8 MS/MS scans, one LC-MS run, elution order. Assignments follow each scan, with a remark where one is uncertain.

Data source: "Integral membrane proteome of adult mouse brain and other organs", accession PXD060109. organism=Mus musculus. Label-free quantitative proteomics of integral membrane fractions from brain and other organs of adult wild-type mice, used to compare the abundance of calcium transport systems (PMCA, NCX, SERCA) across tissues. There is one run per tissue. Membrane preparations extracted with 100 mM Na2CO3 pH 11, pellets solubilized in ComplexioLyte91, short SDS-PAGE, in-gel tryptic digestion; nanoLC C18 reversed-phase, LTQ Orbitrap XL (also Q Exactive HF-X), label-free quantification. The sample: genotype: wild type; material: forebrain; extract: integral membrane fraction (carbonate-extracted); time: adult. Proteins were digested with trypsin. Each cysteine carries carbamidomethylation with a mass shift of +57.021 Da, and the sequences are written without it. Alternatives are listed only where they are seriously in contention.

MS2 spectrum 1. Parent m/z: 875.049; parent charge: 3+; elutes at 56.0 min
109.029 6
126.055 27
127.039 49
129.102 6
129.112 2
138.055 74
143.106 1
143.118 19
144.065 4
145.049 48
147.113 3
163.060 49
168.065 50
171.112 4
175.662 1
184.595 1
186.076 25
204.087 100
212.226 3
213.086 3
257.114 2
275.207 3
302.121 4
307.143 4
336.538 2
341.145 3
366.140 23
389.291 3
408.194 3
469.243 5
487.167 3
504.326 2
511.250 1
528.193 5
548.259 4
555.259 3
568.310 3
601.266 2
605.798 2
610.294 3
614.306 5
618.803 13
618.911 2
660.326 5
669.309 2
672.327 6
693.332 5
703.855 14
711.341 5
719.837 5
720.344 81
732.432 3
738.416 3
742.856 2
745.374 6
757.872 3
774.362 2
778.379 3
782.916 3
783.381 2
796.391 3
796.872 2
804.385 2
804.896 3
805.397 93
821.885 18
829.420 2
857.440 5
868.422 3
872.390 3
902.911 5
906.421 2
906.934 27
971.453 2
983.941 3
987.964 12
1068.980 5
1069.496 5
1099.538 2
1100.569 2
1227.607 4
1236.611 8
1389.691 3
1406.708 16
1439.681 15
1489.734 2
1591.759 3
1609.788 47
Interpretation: GIPDQKVN[Glycan:HexNAc2Hex5]FTCK
Reliability: high, 90%
Chemical formula: C107H175N19O54S
Theoretical neutral mass: 2622.1253 Da
Explained intensity: 57%
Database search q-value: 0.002
Neutral mass: 2622.125 Da
Residues the ladder does not order: G1-I2, P3-Q5, K6-V7
Ion assignments:
mz,ion
129.102,y_1-H2O
138.055,oxonium HexNAc fragment
143.118,a_2
144.065,oxonium HexNAc fragment
147.113,y_1
168.065,oxonium HexNAc-2H2O
171.112,b_2
186.076,oxonium HexNAc-H2O
204.087,oxonium HexNAc
213.086,int. PD
307.143,y_2
341.145,int. PDQ
366.140,oxonium HexHexNAc
408.194,y_3
469.243,int. PDQK
511.250,b_5
528.193,oxonium Hex2HexNAc
555.259,y_4
568.310,int. PDQKV
610.294,y_10-NH3(2+)
618.803,y_10(2+)
669.309,y_5
703.855,Y0(2+)
738.416,b_7
805.397,Y1(2+)
906.934,Y2(2+)
987.964,Y3(2+)
1068.980,Y4(2+)
1100.569,b_10
1236.611,y_10
1406.708,Y0
1609.788,Y1

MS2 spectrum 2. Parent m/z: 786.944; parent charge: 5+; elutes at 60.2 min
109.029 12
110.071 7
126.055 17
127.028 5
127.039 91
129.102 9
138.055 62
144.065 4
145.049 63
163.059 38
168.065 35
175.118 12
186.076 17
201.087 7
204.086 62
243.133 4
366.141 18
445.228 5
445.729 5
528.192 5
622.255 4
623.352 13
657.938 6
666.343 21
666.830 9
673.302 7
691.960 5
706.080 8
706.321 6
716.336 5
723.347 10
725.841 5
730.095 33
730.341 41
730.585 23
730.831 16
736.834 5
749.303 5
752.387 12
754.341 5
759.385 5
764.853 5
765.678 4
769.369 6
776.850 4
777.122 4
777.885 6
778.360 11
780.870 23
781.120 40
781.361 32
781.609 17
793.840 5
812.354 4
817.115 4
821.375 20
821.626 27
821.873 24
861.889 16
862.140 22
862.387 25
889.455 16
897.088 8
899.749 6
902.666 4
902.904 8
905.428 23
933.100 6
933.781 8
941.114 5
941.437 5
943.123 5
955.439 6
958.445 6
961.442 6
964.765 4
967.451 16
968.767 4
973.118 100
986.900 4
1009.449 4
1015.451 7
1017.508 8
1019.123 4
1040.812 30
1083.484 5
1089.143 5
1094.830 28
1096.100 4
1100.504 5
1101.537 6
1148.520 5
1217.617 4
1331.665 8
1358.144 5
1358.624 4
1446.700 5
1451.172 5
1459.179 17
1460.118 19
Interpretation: LDCRHEN[Glycan:HexNAc2Hex5]NTKDNSIQHEFSLTR
Reliability: high, 90%
Chemical formula: C157H252N40O75S
Theoretical neutral mass: 3929.6855 Da
Explained intensity: 58%
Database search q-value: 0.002
Protein match: Thy-1 membrane glycoprotein (Thy1, P01831)
Neutral mass: 3929.684 Da
Residues the ladder does not order: L1-K10, S13-I14, F18-T21
Ion assignments:
mz,ion
110.071,imm. H
138.055,oxonium HexNAc fragment
144.065,oxonium HexNAc fragment
168.065,oxonium HexNAc-2H2O
175.118,y_1
186.076,oxonium HexNAc-H2O
204.086,oxonium HexNAc
366.141,oxonium HexHexNAc
445.228,y_7(2+)
445.729,y_7(2+) 13C
528.192,oxonium Hex2HexNAc
623.352,y_5
666.343,y_11(2+)
730.095,Y1(4+)
730.341,Y1(4+) 13C
730.585,Y1(4+) 13C2
730.831,Y1(4+) 13C3
752.387,y_6
780.870,Y2(4+)
781.120,Y2(4+) 13C
821.375,Y3(4+)
821.626,Y3(4+) 13C
821.873,Y3(4+) 13C2
861.889,Y4(4+)
862.140,Y4(4+) 13C
862.387,Y4(4+) 13C2
889.455,y_7
905.428,Y0(3+)
973.118,Y1(3+)
1017.508,y_8
1040.812,Y2(3+)
1094.830,Y3(3+)
1217.617,y_10
1331.665,y_11
1446.700,y_12
1459.179,Y1(2+)

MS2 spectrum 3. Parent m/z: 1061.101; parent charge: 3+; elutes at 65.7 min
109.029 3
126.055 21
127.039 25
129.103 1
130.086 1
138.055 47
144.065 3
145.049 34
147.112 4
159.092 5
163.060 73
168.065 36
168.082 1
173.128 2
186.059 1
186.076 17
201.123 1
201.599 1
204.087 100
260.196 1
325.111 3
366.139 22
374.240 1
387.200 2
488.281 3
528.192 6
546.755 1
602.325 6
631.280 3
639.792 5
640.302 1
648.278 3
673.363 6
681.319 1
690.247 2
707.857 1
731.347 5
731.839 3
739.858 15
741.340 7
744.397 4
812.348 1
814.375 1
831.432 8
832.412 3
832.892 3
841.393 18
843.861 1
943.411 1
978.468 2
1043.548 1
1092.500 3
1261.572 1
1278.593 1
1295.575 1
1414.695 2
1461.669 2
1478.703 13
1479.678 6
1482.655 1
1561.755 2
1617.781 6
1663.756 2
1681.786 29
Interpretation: SLWN[Glycan:HexNAc2Hex8]M[Oxidation]SAANNNIK
Reliability: high, 90%
Chemical formula: C126H205N21O71S
Theoretical neutral mass: 3180.2797 Da
Explained intensity: 64%
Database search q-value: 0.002
Protein match: Oligodendrocyte-myelin glycoprotein (Omg, Q63912)
Neutral mass: 3180.281 Da
Residues the ladder does not order: S1-L2
Ion assignments:
mz,ion
129.103,y_1-H2O
130.086,y_1-NH3
138.055,oxonium HexNAc fragment
144.065,oxonium HexNAc fragment
147.112,y_1
159.092,imm. W
168.065,oxonium HexNAc-2H2O
173.128,a_2
186.076,oxonium HexNAc-H2O
201.123,b_2
204.087,oxonium HexNAc
260.196,y_2
366.139,oxonium HexHexNAc
374.240,y_3
387.200,b_3
488.281,y_4
528.192,oxonium Hex2HexNAc
546.755,y_10(2+)
602.325,y_5
631.280,y_11-NH3(2+)
639.792,y_11(2+)
648.278,b_5
673.363,y_6
739.858,Y0(2+)
744.397,y_7
831.432,y_8
841.393,Y1(2+)
978.468,y_9
1092.500,y_10
1261.572,y_11-NH3
1278.593,y_11
1478.703,Y0
1681.786,Y1

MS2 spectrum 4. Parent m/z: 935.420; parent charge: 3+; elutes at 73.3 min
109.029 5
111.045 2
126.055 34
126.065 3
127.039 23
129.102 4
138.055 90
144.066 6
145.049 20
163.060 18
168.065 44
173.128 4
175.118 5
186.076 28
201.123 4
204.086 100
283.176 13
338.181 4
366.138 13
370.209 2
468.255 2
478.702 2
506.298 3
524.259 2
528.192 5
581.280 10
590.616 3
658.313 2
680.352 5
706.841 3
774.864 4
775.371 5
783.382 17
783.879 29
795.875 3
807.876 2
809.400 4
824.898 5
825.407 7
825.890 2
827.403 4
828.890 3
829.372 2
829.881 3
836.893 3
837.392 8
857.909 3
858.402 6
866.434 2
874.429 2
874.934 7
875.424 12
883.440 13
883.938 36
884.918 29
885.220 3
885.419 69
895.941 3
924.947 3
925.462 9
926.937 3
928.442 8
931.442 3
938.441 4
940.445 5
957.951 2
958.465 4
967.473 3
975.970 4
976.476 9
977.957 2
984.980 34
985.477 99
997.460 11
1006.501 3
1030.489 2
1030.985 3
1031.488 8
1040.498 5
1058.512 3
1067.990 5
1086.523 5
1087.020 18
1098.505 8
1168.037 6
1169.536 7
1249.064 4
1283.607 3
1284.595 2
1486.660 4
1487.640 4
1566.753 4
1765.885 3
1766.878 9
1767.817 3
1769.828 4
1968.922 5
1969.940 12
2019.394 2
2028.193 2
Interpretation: ISPGKNATGMEVGWYR with an N-glycan of about 1038 Da, composition not settled
Reliability: high, 90%
Neutral mass: 2803.238 Da
Ion assignments:
mz,ion
138.055,oxonium HexNAc fragment
144.066,oxonium HexNAc fragment
168.065,oxonium HexNAc-2H2O
173.128,a_2
175.118,y_1
186.076,oxonium HexNAc-H2O
201.123,b_2
204.086,oxonium HexNAc
283.176,int. PGK
338.181,y_2
366.138,oxonium HexHexNAc
370.209,int. SPGK
468.255,int. PGKNA
524.259,y_3
528.192,oxonium Hex2HexNAc
581.280,y_4
680.352,y_5
774.864,y_14-NH3(2+)
775.371,y_14-NH3(2+) 13C
783.382,y_14(2+)
783.879,y_14(2+) 13C
809.400,y_6
883.440,Y0(2+)
940.445,y_7
984.980,Y1(2+)
997.460,y_8
1086.523,b_11
1098.505,y_9
1169.536,y_10
1283.607,y_11
1765.885,Y0
1968.922,Y1

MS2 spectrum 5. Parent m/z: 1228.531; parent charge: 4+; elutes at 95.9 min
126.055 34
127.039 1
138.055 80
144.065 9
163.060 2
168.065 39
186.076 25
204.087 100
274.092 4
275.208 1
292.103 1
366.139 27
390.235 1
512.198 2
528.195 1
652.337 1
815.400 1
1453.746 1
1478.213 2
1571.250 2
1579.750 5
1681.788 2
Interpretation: VDQNDNTSLQWSNPAQQTLYFDDKK with an N-glycan of about 1956 Da, composition not settled
Reliability: high, 90%
Neutral mass: 4910.095 Da
Ion assignments:
mz,ion
138.055,oxonium HexNAc fragment
144.065,oxonium HexNAc fragment
168.065,oxonium HexNAc-2H2O
186.076,oxonium HexNAc-H2O
204.087,oxonium HexNAc
275.208,y_2
366.139,oxonium HexHexNAc
390.235,y_3
512.198,oxonium HexHexNAcFuc
528.195,oxonium Hex2HexNAc
652.337,y_5
815.400,y_6
1453.746,y_12
1478.213,Y0(2+)
1579.750,Y1(2+)

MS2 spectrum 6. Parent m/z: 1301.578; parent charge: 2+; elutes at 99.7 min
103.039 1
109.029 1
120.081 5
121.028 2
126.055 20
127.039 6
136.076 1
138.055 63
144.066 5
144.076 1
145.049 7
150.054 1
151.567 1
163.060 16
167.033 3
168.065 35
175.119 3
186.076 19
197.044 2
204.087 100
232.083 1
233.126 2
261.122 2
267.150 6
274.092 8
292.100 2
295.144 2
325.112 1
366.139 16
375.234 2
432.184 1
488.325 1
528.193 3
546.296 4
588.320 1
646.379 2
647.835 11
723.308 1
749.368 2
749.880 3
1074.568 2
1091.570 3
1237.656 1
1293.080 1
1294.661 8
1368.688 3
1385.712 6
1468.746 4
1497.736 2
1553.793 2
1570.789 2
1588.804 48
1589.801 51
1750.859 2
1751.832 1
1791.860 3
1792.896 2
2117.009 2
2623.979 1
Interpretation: FFPYANGTLSIR carrying about 1216 Da of N-glycan of unsettled composition
Reliability: high, 90%
Neutral mass: 2601.141 Da
Ion assignments:
mz,ion
120.081,imm. F
136.076,imm. Y
138.055,oxonium HexNAc fragment
144.066,oxonium HexNAc fragment
168.065,oxonium HexNAc-2H2O
175.119,y_1
186.076,oxonium HexNAc-H2O
204.087,oxonium HexNAc
233.126,int. PY-CO
261.122,int. PY
267.150,a_2
295.144,b_2
366.139,oxonium HexHexNAc
375.234,y_3
488.325,y_4
528.193,oxonium Hex2HexNAc
546.296,y_10(2+)
646.379,y_6
723.308,b_6-NH3
1074.568,y_10-NH3
1091.570,y_10
1385.712,Y0
1588.804,Y1
1589.801,Y1 13C
1791.860,Y2

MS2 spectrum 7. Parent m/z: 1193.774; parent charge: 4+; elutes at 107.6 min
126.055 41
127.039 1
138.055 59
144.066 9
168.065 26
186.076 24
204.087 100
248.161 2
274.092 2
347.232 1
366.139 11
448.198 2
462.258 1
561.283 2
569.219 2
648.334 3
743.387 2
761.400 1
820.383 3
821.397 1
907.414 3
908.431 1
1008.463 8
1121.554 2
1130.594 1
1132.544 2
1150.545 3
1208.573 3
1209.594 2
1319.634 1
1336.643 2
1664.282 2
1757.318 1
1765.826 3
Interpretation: FYHITVSSSQPNSSNDNIQSITSGDWDVTK, glycosylated (about 1445 Da of glycan, composition uncertain)
Reliability: high, 90%
Neutral mass: 4771.067 Da
Ion assignments:
mz,ion
138.055,oxonium HexNAc fragment
144.066,oxonium HexNAc fragment
168.065,oxonium HexNAc-2H2O
186.076,oxonium HexNAc-H2O
204.087,oxonium HexNAc
248.161,y_2
347.232,y_3
366.139,oxonium HexHexNAc
448.198,b_3
462.258,y_4
561.283,b_4
648.334,y_5
743.387,b_6-H2O
761.400,b_6
820.383,y_7
907.414,y_8
1008.463,y_9
1121.554,y_10
1132.544,b_10-H2O
1150.545,b_10
1208.573,y_11
1336.643,y_12
1664.282,Y0(2+)
1765.826,Y1(2+)

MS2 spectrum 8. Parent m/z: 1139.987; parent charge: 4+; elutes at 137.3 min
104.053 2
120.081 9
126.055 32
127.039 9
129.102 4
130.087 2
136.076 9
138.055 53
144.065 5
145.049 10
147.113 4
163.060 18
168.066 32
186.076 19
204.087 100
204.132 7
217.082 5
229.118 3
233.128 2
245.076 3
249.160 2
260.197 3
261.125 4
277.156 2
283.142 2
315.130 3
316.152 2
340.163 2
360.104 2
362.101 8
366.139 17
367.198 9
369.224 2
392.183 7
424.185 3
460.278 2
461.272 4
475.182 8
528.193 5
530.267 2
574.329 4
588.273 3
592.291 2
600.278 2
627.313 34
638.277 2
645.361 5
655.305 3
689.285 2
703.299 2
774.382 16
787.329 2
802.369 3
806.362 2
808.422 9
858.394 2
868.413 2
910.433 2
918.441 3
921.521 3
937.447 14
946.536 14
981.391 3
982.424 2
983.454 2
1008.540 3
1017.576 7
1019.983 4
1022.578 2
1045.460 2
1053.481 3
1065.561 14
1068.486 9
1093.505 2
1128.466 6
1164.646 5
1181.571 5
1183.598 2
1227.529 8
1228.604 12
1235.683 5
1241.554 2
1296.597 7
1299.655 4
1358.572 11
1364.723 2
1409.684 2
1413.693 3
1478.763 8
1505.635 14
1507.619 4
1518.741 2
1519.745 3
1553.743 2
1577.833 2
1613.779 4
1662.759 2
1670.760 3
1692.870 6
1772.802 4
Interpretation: no confident match
Neutral mass: 4555.919 Da